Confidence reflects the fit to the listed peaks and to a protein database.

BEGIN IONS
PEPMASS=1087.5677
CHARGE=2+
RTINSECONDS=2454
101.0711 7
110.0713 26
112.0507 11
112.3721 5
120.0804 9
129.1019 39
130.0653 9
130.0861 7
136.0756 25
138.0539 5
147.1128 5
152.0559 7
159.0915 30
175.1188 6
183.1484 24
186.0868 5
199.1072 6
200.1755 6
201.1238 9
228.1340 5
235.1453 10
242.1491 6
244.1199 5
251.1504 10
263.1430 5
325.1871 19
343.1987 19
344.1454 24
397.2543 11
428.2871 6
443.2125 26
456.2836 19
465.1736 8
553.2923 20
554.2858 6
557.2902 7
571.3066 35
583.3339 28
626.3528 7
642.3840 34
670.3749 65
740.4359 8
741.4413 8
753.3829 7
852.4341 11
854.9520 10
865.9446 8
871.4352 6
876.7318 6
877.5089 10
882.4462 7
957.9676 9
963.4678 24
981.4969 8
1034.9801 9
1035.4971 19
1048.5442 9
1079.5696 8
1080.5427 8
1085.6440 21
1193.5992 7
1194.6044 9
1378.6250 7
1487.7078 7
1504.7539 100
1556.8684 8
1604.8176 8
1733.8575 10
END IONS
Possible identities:
- KVDIDVPDVNVQGPDWHLK	0.99
PTMs: none
Elemental formula: C98H152N26O30
Theoretical neutral mass: 2173.1168 Da
Precursor mass error: +1.9 ppm
Intensity explained: 66%
Protein match: Neuroblast differentiation-associated protein AHNAK (AHNAK, Q09666)
Residues: 2875-2893
Stretches of unproven order: K1-D3, P7-D8, V11-Q12, G13-D15
Fragment assignments: 147.1128 (y1), 397.2543 (y3), 583.3339 (y4), 852.4341 (y7), 1079.5696 (y9), 1193.5992 (y10), 1504.7539 (y13), 343.1987 (b3), 456.2836 (b4), 571.3066 (b5), 670.3749 (b6), 882.4462 (b8), 957.9676 (b17++), 129.1019 (y1-H2O), 130.0861 (y1-NH3), 963.4678 (y8-NH3), 1487.7078 (y13-NH3), 325.1871 (b3-H2O), 553.2923 (b5-H2O), 554.2858 (b5-NH3), 200.1755 (a2), 428.2871 (a4), 642.3840 (a6), 186.0868 (int. QG), 228.1340 (int. VQ), 251.1504 (int. HL), 344.1454 (int. DID), 443.2125 (int. VDID), 101.0711 (immonium Q), 110.0713 (immonium H), 159.0915 (immonium W), 1194.6044 (y10 isotope)

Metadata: Species of origin: Homo sapiens. Sample details: run type: fraction series; strain: HCCLM3; material: cells; health: hepatocellular carcinoma; method: Q Exactive, data-dependent LC-MS/MS. Fragmentation was done with HCD.